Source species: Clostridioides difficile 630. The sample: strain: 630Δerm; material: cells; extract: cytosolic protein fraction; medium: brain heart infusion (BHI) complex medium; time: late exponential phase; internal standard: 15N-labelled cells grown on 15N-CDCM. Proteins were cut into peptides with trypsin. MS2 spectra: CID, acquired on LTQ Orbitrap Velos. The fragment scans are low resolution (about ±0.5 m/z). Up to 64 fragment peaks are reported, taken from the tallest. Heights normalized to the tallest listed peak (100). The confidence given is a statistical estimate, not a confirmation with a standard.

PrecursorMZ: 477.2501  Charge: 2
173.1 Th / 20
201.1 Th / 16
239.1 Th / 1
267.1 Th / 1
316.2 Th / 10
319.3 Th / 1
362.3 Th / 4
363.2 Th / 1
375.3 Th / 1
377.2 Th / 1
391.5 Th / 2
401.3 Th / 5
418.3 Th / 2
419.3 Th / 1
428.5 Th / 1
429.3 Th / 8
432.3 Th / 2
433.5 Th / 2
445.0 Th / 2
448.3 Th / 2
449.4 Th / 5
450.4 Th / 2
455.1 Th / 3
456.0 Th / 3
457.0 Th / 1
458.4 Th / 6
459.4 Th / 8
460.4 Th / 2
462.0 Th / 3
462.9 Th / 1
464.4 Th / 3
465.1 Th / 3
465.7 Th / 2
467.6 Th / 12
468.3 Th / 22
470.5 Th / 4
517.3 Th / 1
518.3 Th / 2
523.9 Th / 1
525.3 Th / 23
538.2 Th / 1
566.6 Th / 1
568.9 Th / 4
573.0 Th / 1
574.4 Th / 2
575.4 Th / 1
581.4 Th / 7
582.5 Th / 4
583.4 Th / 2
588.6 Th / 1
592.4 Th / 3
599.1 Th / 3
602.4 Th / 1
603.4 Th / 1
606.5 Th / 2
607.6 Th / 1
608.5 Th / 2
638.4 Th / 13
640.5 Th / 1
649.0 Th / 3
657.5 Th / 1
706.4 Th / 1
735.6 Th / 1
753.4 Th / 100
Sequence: SLDIYNTK [0.99]
Error: -1.0 ppm | Intensity explained: 65% | Cleavages seen: 4 of 7 | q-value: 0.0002 | Protein: Threonine-phosphate decarboxylase (CD630_26920, Q183C6) | Neutral mass: 952.486 Da | Stretches of unproven order: S1-L2, N6-K8
Fragment matches: 173.1 a_2; 201.1 b_2; 316.2 b_3; 362.3 y_3; 363.2 y_3 iso1; 401.3 a_4; 429.3 b_4; 468.3 prec-H2O²⁺; 525.3 y_4; 574.4 b_5-H2O; 575.4 b_5-H2O iso1; 592.4 b_5; 638.4 y_5; 753.4 y_6